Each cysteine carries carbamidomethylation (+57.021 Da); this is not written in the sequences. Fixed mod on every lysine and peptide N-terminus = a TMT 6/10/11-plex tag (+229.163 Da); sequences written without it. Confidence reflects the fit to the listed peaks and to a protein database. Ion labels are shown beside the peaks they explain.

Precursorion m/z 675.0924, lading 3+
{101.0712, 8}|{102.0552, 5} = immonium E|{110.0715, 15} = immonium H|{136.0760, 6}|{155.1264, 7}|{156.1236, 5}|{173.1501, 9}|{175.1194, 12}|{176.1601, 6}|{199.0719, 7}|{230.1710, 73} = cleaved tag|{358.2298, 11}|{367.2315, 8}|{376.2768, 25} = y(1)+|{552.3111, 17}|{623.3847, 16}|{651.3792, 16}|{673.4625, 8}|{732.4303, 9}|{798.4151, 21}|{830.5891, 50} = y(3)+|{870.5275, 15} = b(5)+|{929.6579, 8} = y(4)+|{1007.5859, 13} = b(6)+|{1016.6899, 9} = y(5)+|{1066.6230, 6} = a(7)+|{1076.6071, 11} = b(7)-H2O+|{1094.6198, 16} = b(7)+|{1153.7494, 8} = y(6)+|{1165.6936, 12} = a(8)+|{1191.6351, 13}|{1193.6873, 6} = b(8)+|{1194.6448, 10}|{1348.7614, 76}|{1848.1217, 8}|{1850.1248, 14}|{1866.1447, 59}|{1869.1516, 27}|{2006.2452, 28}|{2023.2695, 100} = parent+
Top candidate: RLEIEHSVPKK
Confidence: 0.99
Runners-up: none
Mass error: -0.2 ppm
Bonds covered: 5 of 10
Measured neutral mass: 2022.255 Da
Residues the ladder does not order: R1-E5, P9-K10

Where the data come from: Species of origin: Homo sapiens. Sample details: strain: iPSC line with NKX2-1 GFP and SFTPC tdTomato reporters; material: iPSC-derived alveolar epithelial type 2 cells; genotype: doxycycline-inducible KRAS G12D in AAVS1; extract: whole proteome; tmt mix: doxycycline vs vehicle. Cleaved with trypsin. Mass spectrometer: Q Exactive HF-X. Multiply charged fragments may be listed at their singly charged m/z, since the data were charge-deconvoluted.